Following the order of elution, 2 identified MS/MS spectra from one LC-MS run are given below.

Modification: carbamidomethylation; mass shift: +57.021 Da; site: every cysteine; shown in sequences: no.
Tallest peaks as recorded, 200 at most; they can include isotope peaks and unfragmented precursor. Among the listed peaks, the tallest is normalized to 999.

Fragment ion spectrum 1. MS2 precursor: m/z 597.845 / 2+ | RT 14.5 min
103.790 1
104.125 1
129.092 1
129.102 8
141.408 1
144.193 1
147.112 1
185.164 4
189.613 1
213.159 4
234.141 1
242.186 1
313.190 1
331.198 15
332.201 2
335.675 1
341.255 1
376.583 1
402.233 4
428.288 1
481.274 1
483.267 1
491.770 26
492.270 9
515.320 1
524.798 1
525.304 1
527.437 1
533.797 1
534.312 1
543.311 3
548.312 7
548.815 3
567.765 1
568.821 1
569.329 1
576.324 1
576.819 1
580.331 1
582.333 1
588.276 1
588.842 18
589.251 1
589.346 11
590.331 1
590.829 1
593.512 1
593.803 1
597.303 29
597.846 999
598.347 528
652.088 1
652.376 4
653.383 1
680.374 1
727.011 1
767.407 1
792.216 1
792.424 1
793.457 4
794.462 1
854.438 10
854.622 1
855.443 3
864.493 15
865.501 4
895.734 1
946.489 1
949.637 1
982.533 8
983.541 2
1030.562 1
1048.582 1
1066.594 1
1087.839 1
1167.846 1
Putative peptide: VLKSDHLAPSK
Estimated confidence: very strong
Modified residues: none
Backbone bonds with an ion: 10 of 10
Fragment matches: y1-18 = 129.102, y1 = 147.112, a2 = 185.164, b2 = 213.159, y2 = 234.141, int(LK) = 242.186, y3-18 = 313.190, y3 = 331.198, y3 iso1 = 332.201, b3 = 341.255, y4 = 402.233, b4 = 428.288, b9^2 = 481.274, y9^2 = 491.770, y9^2 iso1 = 492.270, y5 = 515.320, b10^2 = 524.798, b10^2 iso1 = 525.304, b5 = 543.311, y10^2 = 548.312, y10^2 iso1 = 548.815, prec-18^2 = 588.842, prec-18^2 iso1 = 589.346, prec^2 = 597.846, prec^2 iso1 = 598.347, y6 = 652.376, y6 iso1 = 653.383, b6 = 680.374, y7 = 767.407, b7 = 793.457, b7 iso1 = 794.462, y8 = 854.438, y8 iso1 = 855.443, b8 = 864.493, b8 iso1 = 865.501, y9 = 982.533, y9 iso1 = 983.541, b10-18 = 1030.562, b10 = 1048.582

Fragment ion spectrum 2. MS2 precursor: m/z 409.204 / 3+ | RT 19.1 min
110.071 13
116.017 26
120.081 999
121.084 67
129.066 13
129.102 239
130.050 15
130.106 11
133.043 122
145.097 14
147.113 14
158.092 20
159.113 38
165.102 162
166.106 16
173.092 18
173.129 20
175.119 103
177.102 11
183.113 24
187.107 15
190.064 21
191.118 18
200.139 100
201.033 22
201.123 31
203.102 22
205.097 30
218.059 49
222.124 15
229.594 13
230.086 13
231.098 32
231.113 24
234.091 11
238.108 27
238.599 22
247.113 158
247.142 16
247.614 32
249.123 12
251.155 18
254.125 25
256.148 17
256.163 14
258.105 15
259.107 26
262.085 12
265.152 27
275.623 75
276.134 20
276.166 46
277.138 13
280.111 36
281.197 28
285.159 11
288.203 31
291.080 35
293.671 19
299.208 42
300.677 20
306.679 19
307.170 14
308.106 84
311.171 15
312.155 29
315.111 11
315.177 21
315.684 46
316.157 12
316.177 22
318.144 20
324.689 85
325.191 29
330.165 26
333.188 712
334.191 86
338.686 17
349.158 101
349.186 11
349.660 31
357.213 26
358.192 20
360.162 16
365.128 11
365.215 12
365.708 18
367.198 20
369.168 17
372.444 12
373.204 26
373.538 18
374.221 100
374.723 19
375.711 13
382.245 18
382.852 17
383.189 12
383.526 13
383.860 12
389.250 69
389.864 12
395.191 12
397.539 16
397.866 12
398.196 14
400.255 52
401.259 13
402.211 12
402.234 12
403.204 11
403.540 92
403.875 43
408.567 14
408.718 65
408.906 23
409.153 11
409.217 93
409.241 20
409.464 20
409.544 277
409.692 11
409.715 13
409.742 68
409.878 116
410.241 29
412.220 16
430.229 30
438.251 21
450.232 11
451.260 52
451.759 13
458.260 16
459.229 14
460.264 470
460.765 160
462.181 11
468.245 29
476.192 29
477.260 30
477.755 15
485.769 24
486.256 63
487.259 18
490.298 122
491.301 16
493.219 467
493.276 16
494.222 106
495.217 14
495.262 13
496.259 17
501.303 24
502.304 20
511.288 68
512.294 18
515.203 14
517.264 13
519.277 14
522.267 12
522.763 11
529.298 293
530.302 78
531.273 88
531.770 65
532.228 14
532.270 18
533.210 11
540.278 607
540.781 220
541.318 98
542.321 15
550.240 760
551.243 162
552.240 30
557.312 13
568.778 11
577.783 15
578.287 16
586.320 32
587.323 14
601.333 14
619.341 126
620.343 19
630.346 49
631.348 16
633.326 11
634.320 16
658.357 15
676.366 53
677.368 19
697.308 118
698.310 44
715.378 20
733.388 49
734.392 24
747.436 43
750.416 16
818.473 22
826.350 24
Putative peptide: AKVTEFGCGTR
Estimated confidence: very strong
Modified residues: only the fixed ones
Backbone bonds with an ion: 10 of 10
Fragment matches: immonium F = 120.081, immonium F iso1 = 121.084, immonium C(cam) = 133.043, y1-17 = 158.092, int(VT-28) = 173.129, y1 = 175.119, int(FG-28) = 177.102, b2-17 = 183.113, int(GC-28) = 190.064, b2 = 200.139, int(VT) = 201.123, int(TE-28) = 203.102, int(FG) = 205.097, int(GC) = 218.059, int(TE) = 231.098, y4-18^2 = 238.108, y4-17^2 = 238.599, y4^2 = 247.113, y4^2 iso1 = 247.614, b5-18^2 = 256.148, b5^2 = 265.152, y5^2 = 275.623, y2 = 276.166, b3-18 = 281.197, b3 = 299.208, int(VTE-18) = 312.155, y3-18 = 315.177, int(VTE) = 330.165, y3 = 333.188, y3 iso1 = 334.191, b6^2 = 338.686, y6^2 = 349.158, y6^2 iso1 = 349.660, b7-18^2 = 358.192, int(FGC) = 365.128, b7^2 = 367.198, b4-18 = 382.245, b4 = 400.255, b4 iso1 = 401.259, prec-18^3 = 403.204, int(KVTE) = 458.260, y4-17 = 476.192, y4 = 493.219, y4 iso1 = 494.222, a5 = 501.303, b5-18 = 511.288, b5-18 iso1 = 512.294, b5 = 529.298, b5 iso1 = 530.302, y5-18 = 532.228, y5-17 = 533.210, y5 = 550.240, y5 iso1 = 551.243, y10-18^2 = 568.778, y10^2 = 577.783, y10^2 iso1 = 578.287, b6-18 = 658.357, b6 = 676.366, b6 iso1 = 677.368, y6 = 697.308, y6 iso1 = 698.310, b7-18 = 715.378, b7 = 733.388, b7 iso1 = 734.392, y7 = 826.350

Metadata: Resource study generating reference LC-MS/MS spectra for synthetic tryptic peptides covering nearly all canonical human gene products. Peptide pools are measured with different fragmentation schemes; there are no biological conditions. Conditions of this sample: run type: standard. Fragmented using HCD. Sample: chemically synthesised peptides.